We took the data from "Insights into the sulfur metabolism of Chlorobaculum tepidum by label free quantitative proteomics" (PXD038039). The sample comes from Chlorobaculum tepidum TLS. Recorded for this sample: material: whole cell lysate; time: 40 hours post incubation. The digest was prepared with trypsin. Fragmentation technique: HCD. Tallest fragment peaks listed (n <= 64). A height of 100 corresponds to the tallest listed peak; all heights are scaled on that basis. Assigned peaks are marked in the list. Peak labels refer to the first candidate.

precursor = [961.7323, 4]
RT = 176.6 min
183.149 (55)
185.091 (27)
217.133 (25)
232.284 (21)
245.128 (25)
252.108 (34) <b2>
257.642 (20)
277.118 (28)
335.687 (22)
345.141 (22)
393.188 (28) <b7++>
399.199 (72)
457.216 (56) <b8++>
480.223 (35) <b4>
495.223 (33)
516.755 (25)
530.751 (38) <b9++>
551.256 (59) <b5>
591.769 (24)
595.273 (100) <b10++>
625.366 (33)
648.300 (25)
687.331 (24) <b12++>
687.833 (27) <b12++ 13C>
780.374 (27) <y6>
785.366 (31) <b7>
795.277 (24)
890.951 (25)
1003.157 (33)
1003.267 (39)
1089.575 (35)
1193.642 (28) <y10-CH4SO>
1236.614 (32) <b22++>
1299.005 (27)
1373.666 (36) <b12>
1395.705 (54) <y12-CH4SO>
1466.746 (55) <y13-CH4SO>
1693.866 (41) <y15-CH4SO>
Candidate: HNEVAPHQFEIAPIFEQVNLASDHNLLVM(ox)EVMR
P(correct): 0.55
Other candidates: HNEVAPHQFEIAPIFEQVNLASDHNLLVMEVM(ox)R (prob. 0.35)
The peaks do not settle the modification site.
Source protein: Glutamine synthetase (glnA, Q8KCK4); Organism: Chlorobaculum tepidum; Measured neutral mass: 3842.900 Da